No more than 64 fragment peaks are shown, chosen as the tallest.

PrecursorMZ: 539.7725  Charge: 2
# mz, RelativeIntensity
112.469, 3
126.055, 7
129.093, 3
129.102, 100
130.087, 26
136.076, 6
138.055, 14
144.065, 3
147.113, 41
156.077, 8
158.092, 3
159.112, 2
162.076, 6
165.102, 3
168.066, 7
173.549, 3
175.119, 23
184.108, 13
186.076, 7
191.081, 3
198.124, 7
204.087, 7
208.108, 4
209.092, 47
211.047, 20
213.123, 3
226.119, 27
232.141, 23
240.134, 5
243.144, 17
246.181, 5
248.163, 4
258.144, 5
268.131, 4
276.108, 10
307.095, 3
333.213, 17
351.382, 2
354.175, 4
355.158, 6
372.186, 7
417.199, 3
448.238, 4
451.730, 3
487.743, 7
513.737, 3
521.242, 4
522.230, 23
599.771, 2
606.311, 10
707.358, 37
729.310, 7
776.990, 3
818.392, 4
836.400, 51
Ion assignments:
- y1 +K, 147.113
- y2 +V, 246.181
- y3 +S, 333.213
- y4 +D, 448.238
- y6 +SA, 606.311
- y7 +T, 707.358
- y7++, 354.175
- y8 +E, 836.400
- b2 +NK, 243.144
- b3 +E, 372.186
- y1-H2O, 129.102
- y1-NH3, 130.087
- y8-H2O, 818.392
- b2-NH3, 226.119
- b3-NH3, 355.158
- b7-NH3, 729.310
Peptide call: NKETSADSVK (near certain)
Formula: C43H75N13O19 | Theoretical neutral mass: 1077.5302 Da | Precursor error: +0.2 ppm | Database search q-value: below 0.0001 | Organism: Bacillus subtilis | Residues whose order the peaks leave open: N1-K2, S5-A6

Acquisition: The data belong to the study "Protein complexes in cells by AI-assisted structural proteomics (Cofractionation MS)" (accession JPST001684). Sampled organism(s): Bacillus subtilis subsp. subtilis str. 168. The sample: strain: 168. Cleaved with trypsin. The peptides were measured on Q Exactive.